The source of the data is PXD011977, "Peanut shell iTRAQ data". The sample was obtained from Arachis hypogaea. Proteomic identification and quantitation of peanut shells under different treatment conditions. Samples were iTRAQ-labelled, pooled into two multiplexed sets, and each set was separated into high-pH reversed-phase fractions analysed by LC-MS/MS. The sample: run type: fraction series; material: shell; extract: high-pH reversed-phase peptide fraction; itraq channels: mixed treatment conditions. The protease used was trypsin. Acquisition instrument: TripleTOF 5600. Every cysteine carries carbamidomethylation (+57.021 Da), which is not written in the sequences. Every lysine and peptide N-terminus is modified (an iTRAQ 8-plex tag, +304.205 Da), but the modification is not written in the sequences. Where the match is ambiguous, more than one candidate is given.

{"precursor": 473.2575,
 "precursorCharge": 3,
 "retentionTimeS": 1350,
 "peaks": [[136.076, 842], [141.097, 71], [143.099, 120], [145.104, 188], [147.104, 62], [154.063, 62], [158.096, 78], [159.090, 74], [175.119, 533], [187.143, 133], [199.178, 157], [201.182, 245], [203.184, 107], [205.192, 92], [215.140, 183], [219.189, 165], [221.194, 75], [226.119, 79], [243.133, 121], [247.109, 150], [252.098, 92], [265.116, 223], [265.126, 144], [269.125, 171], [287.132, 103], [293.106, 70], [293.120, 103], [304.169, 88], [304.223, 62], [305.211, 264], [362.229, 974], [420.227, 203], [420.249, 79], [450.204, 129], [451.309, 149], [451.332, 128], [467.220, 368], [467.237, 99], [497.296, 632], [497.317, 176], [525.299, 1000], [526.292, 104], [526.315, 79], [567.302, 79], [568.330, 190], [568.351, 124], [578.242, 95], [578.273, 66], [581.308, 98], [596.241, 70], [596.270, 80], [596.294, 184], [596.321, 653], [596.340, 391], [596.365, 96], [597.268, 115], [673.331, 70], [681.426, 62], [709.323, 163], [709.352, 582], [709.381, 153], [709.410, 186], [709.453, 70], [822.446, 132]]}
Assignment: GYALIEYER, 99%
Formula: C58[13C]7H100N15[15N]O19 | Theoretical neutral mass: 1416.7556 Da | Mass error: -3.5 ppm | Explained intensity: 60% | Cleavages seen: 8 of 8 | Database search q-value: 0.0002 | From protein: RRM domain-containing protein (Ahy_A05g024753, A0A445D6I7) | Taxon: Arachis hypogaea | Order not fixed by the main ion series: none
Peak assignments:
mz,ion
136.076,Y immonium
158.096,y1-NH3
175.119,y1
215.140,internal-IE-CO
243.133,internal-IE
265.116,internal-EY-CO
287.132,y2-NH3
293.120,internal-EY
304.169,y2
305.211,whole tag
362.229,b1
450.204,y3-NH3
467.220,y3
467.237,precursor-H2O+++
497.296,a2
525.299,b2
568.330,a3
578.242,y4-H2O
596.270,y4
596.340,b3
681.426,a4
709.352,y5
709.381,precursor++
709.410,b4
822.446,y6